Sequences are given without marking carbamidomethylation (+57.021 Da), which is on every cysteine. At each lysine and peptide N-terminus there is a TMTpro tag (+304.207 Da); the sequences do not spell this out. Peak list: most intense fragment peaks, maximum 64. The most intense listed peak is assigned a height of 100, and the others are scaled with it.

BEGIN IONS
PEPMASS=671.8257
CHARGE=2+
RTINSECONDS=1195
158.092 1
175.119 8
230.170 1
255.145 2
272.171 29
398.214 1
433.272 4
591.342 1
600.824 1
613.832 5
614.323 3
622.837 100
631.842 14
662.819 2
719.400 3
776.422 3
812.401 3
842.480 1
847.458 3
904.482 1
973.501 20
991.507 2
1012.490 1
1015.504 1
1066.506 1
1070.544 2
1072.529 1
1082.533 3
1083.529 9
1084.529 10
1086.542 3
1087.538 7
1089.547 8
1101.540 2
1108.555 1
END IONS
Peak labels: y1 = 175.119, y2 = 272.171, b1 = 433.272, b3 = 591.342, b4 = 719.400, b5 = 776.422, b6 = 847.458, b7 = 904.482, y1-17 = 158.092, y2-17 = 255.145, y4-98 = 398.214, y9-98 = 812.401, b8-98 = 973.501, precursor-98^2 = 622.837, precursor-18^2 = 662.819
Proposed peptide: QGTQGAGS[Phospho]PR
Confidence: 0.99
PTMs: phosphorylation on S8 | Mass error: +0.4 ppm | Share of listed intensity explained: 70% | Backbone bonds with an ion: 8 of 9 | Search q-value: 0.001 | Organism: Homo sapiens

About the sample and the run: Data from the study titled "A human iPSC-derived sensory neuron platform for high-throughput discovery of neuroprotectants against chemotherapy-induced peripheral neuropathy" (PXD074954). The biological material was derived from Homo sapiens. The sample: run type: fraction series; extract: Fe-NTA phosphopeptide enrichment; fraction: 9. Digestion of the proteins employed trypsin. Acquisition details: instrument Orbitrap Ascend, fragmentation HCD.